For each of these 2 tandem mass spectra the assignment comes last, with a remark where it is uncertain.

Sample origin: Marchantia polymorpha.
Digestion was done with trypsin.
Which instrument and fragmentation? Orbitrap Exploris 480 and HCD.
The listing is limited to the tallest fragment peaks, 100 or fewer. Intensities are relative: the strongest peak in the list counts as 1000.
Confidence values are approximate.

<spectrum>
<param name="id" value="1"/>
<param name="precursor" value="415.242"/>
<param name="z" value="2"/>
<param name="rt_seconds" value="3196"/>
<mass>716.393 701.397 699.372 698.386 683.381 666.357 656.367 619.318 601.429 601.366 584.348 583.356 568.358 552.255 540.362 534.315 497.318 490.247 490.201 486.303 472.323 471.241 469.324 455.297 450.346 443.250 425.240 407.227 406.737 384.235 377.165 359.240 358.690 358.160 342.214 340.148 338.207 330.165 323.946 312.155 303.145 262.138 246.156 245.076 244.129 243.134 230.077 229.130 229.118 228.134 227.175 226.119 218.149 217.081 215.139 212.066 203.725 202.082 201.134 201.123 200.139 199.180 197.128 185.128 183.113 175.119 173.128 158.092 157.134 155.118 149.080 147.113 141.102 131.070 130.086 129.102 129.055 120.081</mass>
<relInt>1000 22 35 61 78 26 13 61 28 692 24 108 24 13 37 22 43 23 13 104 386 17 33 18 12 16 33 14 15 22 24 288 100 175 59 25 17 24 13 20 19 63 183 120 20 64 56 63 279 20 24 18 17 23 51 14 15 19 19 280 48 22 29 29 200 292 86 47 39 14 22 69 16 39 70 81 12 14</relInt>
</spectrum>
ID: DLEILAR
Confidence in the match: 70%
Lower-ranked matches: -
What each peak is:
ion	m/z
internal LA-28	157.13
y1-17	158.09
y1	175.12
internal LA	185.13
internal IL-28	199.18
a2	201.12
internal LE-28	215.14
internal IL	227.18
b2	229.12
y2-17	229.13
internal LE	243.13
y2	246.16
a3	330.17
b3-18	340.15
y3-17	342.21
b3	358.16
y3	359.24
a4	443.25
y4-17	455.30
b4	471.24
y4	472.32
y5-18	583.36
y5	601.37

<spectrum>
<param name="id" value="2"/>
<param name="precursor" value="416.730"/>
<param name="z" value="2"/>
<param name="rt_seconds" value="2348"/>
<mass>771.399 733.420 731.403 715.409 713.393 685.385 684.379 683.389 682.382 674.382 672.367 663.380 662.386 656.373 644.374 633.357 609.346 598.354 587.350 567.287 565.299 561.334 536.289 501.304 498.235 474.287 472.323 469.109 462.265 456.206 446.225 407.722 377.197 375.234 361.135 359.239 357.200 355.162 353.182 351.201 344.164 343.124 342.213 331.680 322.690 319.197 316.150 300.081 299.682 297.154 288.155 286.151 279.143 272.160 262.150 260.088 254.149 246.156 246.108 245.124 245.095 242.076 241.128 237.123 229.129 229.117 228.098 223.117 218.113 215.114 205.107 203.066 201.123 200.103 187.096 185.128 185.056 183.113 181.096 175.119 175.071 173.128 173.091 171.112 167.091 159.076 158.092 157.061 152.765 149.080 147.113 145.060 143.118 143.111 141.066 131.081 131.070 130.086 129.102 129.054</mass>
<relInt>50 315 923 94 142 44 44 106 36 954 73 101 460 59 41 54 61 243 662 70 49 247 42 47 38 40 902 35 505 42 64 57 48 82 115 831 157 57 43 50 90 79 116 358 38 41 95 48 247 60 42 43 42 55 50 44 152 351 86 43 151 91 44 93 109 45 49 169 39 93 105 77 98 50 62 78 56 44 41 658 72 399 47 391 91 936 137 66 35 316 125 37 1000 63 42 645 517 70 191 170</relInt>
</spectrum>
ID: TGSDILAR
Confidence in the match: 75%
Lower-ranked matches: TGSDLAIR 25%
What each peak is (best match):
ion	m/z
a2	131.08
b2-18	141.07
internal GS	145.06
y1-17	158.09
b2	159.08
internal SD-28	175.07
y1	175.12
internal SD-18	185.06
internal LA	185.13
internal DI-28	201.12
internal SD	203.07
a3	218.11
b3-18	228.10
internal DI	229.12
y2-17	229.13
internal GSD-18	242.08
b3	246.11
y2	246.16
internal GSD	260.09
internal SDI	316.15
y3-17	342.21
b4-18	343.12
y7-18^2	357.20
y3	359.24
b4	361.14
parent-18^2	407.72
b5-18	456.21
y4	472.32
y5	587.35
y6-18	656.37
y6	674.38
y7-18	713.39
y7	731.40